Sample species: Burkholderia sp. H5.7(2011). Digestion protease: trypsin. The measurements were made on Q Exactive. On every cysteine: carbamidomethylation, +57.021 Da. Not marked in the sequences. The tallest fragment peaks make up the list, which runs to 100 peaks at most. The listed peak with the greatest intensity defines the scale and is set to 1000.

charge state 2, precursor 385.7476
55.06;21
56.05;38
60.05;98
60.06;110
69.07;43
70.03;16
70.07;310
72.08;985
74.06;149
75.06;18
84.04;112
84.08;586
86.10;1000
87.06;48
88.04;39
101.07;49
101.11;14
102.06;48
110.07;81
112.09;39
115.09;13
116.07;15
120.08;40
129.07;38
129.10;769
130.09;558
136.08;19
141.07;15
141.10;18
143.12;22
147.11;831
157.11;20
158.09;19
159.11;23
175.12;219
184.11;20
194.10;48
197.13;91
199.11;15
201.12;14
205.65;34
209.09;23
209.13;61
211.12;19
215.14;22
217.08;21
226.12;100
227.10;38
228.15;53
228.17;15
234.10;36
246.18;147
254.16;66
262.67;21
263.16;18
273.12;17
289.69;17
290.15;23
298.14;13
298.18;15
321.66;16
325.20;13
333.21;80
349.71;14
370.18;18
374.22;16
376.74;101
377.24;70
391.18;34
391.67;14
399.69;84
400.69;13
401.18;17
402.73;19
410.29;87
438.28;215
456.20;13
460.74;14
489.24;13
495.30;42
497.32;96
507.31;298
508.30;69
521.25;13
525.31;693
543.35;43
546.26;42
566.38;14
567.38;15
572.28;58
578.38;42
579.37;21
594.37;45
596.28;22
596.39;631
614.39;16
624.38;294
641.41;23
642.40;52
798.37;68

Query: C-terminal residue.
K = lysine.

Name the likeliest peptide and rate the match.
RAPLSVK
Conf.: 99%
Not ruled out: nothing close

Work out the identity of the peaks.
60.05 immonium S | 70.07 immonium P | 72.08 immonium V | 84.08 immonium K-NH3 | 86.10 immonium L/I | 101.11 immonium K | 112.09 immonium R-NH3 | 129.10 y1-H2O | 130.09 y1-NH3 | 147.11 y1 | 201.12 int(LS) | 211.12 b2-NH3 | 215.14 y4-NH3^2+ | 228.15 b2 | 228.17 y2-H2O | 246.18 y2 | 254.16 b5-H2O^2+ | 263.16 b5^2+ | 298.18 int(PLS) | 325.20 b3 | 333.21 y3 | 376.74 prec-H2O^2+ | 377.24 prec-NH3^2+ | 410.29 a4 | 438.28 b4 | 497.32 a5 | 507.31 b5-H2O | 525.31 b5 | 543.35 y5 | 596.39 a6 | 614.39 y6 | 624.38 b6

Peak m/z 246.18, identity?
Peak at m/z 246.18, assigned y2: the last 2 residues (VK), charge 1+.

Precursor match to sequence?
Computed m/z 385.7478, giving -0.5 ppm error.